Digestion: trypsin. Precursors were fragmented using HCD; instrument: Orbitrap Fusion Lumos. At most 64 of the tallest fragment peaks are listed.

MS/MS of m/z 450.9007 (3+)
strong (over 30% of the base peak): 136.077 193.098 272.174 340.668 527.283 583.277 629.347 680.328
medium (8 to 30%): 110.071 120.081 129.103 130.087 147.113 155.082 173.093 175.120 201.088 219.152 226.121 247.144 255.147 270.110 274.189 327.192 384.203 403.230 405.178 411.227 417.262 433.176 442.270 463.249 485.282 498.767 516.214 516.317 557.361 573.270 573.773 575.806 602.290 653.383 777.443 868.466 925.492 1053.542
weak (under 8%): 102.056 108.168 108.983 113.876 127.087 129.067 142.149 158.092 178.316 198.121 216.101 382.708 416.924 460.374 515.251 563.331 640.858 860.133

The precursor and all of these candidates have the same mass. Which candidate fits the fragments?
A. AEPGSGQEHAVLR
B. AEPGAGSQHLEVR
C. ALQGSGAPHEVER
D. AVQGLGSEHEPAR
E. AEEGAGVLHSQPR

Answer: B, AEPGAGSQHLEVR. For the b and y ions, the match counts are 6 for A, 14 for B, 2 for C, 1 for D and 4 for E.

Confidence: 99%
Ion assignments: 102.056 immonium E, 110.071 immonium H, 158.092 y1-NH3, 173.093 a2, 175.120 y1, 201.088 b2, 216.101 internal AGS, 226.121 internal PGA, 274.189 y2, 327.192 y5^2, 382.708 y6-NH3^2, 384.203 y11^3, 403.230 y3, 463.249 y8^2, 498.767 y9^2, 516.317 y4, 527.283 y10^2, 575.806 y11^2, 653.383 y5, 868.466 y7, 925.492 y8, 1053.542 y10